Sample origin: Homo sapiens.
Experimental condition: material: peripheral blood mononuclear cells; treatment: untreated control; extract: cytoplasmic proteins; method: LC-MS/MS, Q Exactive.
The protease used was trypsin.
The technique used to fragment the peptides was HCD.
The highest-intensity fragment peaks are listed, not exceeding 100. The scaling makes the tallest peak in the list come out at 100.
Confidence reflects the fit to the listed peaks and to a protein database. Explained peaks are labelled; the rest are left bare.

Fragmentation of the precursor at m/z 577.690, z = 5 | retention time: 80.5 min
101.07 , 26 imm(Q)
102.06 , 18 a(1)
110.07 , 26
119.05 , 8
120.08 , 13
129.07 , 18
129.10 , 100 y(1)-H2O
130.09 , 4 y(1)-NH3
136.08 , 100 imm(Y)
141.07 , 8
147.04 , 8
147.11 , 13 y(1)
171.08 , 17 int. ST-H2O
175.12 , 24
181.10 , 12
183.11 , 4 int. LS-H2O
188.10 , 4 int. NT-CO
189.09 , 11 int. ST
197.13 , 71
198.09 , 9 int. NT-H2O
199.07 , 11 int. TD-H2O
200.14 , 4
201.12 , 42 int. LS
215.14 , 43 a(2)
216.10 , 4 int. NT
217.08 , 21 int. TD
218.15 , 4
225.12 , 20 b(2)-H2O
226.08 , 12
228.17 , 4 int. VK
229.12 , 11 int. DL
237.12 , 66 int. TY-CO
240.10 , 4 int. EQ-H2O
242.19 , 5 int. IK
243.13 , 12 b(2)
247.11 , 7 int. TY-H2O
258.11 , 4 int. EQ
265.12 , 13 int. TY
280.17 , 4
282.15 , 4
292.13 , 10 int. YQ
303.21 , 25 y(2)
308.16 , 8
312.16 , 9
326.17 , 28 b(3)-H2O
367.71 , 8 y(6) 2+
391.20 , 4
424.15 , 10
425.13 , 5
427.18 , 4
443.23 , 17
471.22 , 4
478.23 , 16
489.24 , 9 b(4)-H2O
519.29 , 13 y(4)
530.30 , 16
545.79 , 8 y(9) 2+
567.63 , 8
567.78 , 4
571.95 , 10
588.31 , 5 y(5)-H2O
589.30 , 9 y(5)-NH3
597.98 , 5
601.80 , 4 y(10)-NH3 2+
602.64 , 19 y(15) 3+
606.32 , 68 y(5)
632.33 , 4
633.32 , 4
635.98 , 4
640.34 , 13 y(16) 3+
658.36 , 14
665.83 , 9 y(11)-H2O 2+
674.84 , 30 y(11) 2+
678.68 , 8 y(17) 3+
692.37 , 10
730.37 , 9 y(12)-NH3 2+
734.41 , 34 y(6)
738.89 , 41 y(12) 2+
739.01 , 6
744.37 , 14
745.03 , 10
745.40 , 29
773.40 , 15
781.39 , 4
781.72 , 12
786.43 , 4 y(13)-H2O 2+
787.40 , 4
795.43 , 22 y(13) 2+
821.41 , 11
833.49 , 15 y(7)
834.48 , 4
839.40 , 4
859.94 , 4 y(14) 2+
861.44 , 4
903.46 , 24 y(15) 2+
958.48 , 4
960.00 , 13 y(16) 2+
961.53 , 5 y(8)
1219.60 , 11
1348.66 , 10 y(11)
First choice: ELTYQNTDLSEIKEEEQVKSTDRK selected as M+1 (moderate) / ELTYQN(+0.98)TDLSEIKEEEQVKSTDRK (very low)
Either deamidation, or the instrument picked a heavier isotope.
Taxon: Homo sapiens | Neutral mass: 2883.414 Da (M+1 peak)